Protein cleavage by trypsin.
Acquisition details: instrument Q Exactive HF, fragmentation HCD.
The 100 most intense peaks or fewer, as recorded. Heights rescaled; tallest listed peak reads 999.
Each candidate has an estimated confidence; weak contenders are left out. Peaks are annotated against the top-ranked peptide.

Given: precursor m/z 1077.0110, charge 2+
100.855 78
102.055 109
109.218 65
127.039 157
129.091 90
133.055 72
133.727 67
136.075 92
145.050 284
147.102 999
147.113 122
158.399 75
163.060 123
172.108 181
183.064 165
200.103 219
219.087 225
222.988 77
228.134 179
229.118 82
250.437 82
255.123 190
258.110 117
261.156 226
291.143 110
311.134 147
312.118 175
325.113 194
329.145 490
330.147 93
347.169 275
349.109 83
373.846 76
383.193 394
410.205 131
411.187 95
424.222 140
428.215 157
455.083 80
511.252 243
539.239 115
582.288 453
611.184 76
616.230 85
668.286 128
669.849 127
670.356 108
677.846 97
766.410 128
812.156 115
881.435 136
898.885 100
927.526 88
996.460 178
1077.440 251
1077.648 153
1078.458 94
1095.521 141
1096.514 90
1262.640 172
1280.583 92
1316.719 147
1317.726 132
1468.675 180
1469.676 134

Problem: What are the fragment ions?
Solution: y_1 (147.113), y_2 (261.156), y_3 (424.222), y_4 (511.252), y_5 (582.288), y_7 (766.410), y_8 (881.435), y_9 (996.460), y_10 (1095.521), y_14 (1468.675), b_2 (200.103), b_3 (329.145), b_4 (428.215), b_3-H2O (311.134), b_3-NH3 (312.118), b_4-H2O (410.205), b_4-NH3 (411.187), b_5-NH3 (539.239), b_6-NH3 (668.286), a_2 (172.108), int(VQ) (228.134), int(EV) (229.118), int(QE) (258.110), immonium E (102.055), immonium Y (136.075), b_3 isotope (330.147), y_14 isotope (1469.676)

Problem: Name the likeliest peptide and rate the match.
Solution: QAEVQESTGQVDDAIASYNK
How sure: very strong, 99%

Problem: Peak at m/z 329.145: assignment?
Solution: The m/z 329.145 peak is b_3, meaning the first 3 residues (QAE), charge 1+.

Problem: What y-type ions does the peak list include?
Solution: y1, y2, y3, y4, y5, y7, y8, y9, y10 and y14.